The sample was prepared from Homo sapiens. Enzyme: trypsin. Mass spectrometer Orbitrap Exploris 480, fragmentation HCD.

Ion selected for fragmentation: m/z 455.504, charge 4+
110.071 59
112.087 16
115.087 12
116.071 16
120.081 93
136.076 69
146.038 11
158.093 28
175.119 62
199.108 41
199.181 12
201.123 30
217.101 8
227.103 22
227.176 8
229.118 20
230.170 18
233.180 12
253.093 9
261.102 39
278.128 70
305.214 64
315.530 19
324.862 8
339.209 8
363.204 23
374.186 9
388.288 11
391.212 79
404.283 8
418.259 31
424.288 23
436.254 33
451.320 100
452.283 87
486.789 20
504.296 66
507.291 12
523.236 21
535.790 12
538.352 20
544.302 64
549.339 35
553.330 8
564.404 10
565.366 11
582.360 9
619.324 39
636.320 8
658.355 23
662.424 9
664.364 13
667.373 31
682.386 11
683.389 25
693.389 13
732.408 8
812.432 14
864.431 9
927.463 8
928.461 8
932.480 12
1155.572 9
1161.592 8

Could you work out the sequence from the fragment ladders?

A precursor at m/z 455.504 with charge 4+ means a neutral mass of 1817.987 Da.

The y ions, taken from the C-terminus, build up from water plus a proton (19.018):
y1 175.119: +156.101 = R
y2 278.128: +103.009 = C
y3 391.212: +113.084 = L/I
y4 504.296: +113.084 = L/I
y5 619.324: +115.028 = D
y6 732.408: +113.084 = L/I
Difference between MH+ and the last y ion: 1086.59 = a gap (residues unknown)

The b series goes from the N-terminus, and its starting value is a proton (1.007):
b1 452.283: +451.276 = F with the terminal +304.21
b2 565.366: +113.083 = L/I

Joining the ladders at b 565.366 and y 732.408: 522.23 = a gap (residues unknown)

Combined: (+304.21)-FL[522.23]LDLLCR. These steps give only the mass of each gap. I and L are not distinguished.

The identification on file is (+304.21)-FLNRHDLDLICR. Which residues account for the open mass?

- NRHD: calculated 522.230, observed 522.23
Calculated mass 1817.990 Da; observed 1817.987 Da.

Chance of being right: 0.99
Identified fragments:
120.081 immonium F
452.283 b1
391.212 y3
278.128 y2
504.296 y4
544.302 b6 2+
305.214 whole tag
175.119 y1
110.071 immonium H
619.324 y5
261.102 y2-NH3
418.259 b4 2+
201.123 int DL-CO
158.093 y1-NH3
658.355 b8 2+
424.288 a1
363.204 b6 3+
523.236 int NRHD
229.118 int DL
486.789 b5 2+
112.087 immonium R-NH3
199.181 int LI-CO
535.790 b6-NH3 2+
565.366 b2
253.093 int HD
374.186 y3-NH3
324.862 b5 3+
217.101 int IC
732.408 y6
227.176 int LI